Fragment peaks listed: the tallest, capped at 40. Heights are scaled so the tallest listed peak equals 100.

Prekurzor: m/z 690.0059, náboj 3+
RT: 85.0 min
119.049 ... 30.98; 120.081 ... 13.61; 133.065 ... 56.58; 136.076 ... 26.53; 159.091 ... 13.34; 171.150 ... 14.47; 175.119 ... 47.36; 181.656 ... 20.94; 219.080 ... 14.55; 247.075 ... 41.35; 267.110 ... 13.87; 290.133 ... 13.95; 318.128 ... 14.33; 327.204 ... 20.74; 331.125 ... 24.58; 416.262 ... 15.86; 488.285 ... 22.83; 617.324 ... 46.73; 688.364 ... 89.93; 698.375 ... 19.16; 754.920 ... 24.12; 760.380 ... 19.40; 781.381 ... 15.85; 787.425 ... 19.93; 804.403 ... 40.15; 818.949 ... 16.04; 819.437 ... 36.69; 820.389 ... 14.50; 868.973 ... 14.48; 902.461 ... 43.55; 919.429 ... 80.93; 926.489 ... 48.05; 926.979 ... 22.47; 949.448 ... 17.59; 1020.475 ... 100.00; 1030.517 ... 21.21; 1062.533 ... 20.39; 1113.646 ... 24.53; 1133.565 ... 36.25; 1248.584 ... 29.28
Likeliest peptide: VVQYGYAGAEGADVAEVVDR (prob. 90%)
Modifications: none; Explained intensity: 40%; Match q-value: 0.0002; Source protein: Replicative DNA helicase DnaB (dnaB, P9WMR3); Location: 139-158; Species: Mycobacterium tuberculosis
What each peak is: 136.08 [imm Y]; 171.15 [a2]; 175.12 [y1]; 327.20 [b3]; 488.29 [y4]; 617.32 [y5]; 688.36 [y6]; 781.38 [b7]; 787.43 [y7]; 820.39 [b8-H2O]; 902.46 [y8]; 1020.48 [b10-H2O]; 1030.52 [y10]
Further peaks fit a co-eluting peptide: MDLTDDSWAAVR/2 at m/z 690.32, with 247.08 [b2]; 416.26 [y4]; 804.40 [y7]; 919.43 [y8]; 1133.57 [y10]; 1248.58 [y11]

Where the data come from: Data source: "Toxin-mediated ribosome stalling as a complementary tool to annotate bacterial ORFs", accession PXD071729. Sample origin: Mycobacterium tuberculosis H37Rv. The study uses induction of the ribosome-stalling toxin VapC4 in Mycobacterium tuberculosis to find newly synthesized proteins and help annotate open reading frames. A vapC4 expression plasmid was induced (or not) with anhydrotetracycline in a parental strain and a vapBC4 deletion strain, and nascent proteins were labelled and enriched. The protease here was trypsin. Run on Orbitrap Eclipse.